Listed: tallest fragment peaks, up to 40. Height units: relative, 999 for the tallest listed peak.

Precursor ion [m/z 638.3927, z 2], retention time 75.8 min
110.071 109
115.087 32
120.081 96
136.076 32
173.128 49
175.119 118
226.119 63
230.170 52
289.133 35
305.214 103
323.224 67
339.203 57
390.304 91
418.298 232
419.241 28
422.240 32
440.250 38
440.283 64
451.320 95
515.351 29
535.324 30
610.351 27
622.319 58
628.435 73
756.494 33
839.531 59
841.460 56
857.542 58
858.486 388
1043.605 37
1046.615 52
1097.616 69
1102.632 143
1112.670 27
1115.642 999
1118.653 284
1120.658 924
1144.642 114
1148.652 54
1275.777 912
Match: [TMTpro]-LPLQTIMR
Confidence: high
Modifications: a TMTpro tag on the N-terminus
Calculated monoisotopic mass: 1274.7705 Da
Error: +0.3 ppm
Explained intensity: 40%
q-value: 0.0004
Protein: HID1 domain containing (Hid1, D4A0C3)
Location: 692-699
Organism: Rattus norvegicus
Precursor neutral mass: 1274.771 Da
Order taken from the database: I6-M7
Peaks accounted for: y1 (175.119); y2-17 (289.133); tag ion (305.214); internal PLQ (339.203); a1 (390.304); b1 (418.298); y3 (419.241); internal PLQT (440.250); b2 (515.351); b3 (628.435); b4 (756.494); b5-18 (839.531); y7-17 (841.460); b5 (857.542); y7 (858.486); parent (1275.777)

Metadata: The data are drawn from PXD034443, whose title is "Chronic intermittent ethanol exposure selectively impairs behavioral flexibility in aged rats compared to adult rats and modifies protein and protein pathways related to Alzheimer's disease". Derived from Rattus norvegicus. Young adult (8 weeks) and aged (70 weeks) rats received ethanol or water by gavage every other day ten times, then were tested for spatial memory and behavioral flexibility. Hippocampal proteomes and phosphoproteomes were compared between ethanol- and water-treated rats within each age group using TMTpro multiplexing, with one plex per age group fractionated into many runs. Sample details: material: hippocampus; time: young adult (8 weeks old at start); tmt mix: ethanol gavage and water gavage rats; fraction: 20. Digestion of the proteins employed trypsin. Measured on Q Exactive HF.